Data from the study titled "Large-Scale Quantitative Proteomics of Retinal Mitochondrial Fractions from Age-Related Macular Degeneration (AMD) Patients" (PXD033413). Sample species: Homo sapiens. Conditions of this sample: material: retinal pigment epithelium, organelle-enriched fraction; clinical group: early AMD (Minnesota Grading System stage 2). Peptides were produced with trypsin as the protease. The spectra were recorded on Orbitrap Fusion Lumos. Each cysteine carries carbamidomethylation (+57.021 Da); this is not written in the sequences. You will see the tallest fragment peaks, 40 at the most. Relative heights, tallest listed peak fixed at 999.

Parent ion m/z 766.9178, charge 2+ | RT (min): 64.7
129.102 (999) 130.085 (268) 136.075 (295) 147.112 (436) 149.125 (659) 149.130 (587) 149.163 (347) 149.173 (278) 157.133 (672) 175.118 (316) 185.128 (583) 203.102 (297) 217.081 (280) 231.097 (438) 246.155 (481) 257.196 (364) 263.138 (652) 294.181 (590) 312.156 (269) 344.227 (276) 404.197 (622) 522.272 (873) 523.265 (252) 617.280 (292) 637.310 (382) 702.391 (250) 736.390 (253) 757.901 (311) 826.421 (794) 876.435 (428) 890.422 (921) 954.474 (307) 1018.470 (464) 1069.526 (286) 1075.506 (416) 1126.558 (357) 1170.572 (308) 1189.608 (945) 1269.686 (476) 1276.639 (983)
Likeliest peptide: KKSPNELVDDLFK
Conf.: secure
Formula: C69H113N17O22 | Mass error: -2.3 ppm | Backbone bonds with an ion: 7 of 12 | Source protein: NSFL1 cofactor p47 (NSFL1C, Q9UNZ2) | Location: 112-124 | Order not shown by the fragments: P4-L7
Peaks accounted for:
mz,ion
147.112,y1
294.181,y2
637.310,y5
736.390,y6
1189.608,y10
1276.639,y11
257.196,b2
344.227,b3
1126.558,b10
129.102,y1-H2O
130.085,y1-NH3
757.901,parent-H2O++